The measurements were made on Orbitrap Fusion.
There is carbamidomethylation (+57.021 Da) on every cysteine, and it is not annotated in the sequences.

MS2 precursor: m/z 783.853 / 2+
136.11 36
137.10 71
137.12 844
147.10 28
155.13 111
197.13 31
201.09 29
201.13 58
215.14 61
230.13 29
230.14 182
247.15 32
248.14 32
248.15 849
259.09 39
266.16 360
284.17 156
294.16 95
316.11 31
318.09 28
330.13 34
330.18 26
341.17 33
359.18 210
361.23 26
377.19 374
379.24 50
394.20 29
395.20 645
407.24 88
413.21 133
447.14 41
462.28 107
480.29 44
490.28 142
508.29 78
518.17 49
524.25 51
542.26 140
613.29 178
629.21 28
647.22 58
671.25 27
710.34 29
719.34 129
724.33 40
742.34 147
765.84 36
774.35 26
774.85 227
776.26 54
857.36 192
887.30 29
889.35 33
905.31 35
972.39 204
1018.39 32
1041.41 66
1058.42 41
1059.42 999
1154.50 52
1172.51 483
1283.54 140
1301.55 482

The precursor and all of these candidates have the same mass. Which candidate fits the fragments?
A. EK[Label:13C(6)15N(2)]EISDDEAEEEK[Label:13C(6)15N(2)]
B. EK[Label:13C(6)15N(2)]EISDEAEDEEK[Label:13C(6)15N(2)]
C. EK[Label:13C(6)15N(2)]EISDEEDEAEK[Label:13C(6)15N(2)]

The answer is A.

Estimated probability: 0.99
Explained peaks:
- 1059.42: y(9)
- 248.15: b(2)-H2O
- 137.12: y(1)-H2O
- 395.20: b(3)
- 1172.51: y(10)
- 1301.55: y(11)
- 377.19: b(3)-H2O
- 266.16: b(2)
- 774.85: prec-H2O²⁺
- 972.39: y(8)
- 857.36: y(7)
- 613.29: y(5)
- 284.17: y(2)
- 742.34: y(6)
- 490.28: b(4)-H2O
- 542.26: y(4)
- 1283.54: b(11)
- 413.21: y(3)
- 719.34: y(12)²⁺
- 155.13: y(1)
- 508.29: b(4)
- 1041.41: y(9)-H2O
- 201.13: int(IS)
- 1154.50: b(10)
- 524.25: y(4)-H2O
- 379.24: int(K[Label:13C(6)15N(2)]EI)
- 480.29: a(4)
- 447.14: int(SDDE)
- 724.33: y(6)-H2O
- 259.09: int(EE)
- 330.13: int(EAE)
- 316.11: int(DEA)
- 710.34: b(6)
- 201.09: int(EA)
- 318.09: int(SDD)
- 361.23: int(K[Label:13C(6)15N(2)]EI-H2O)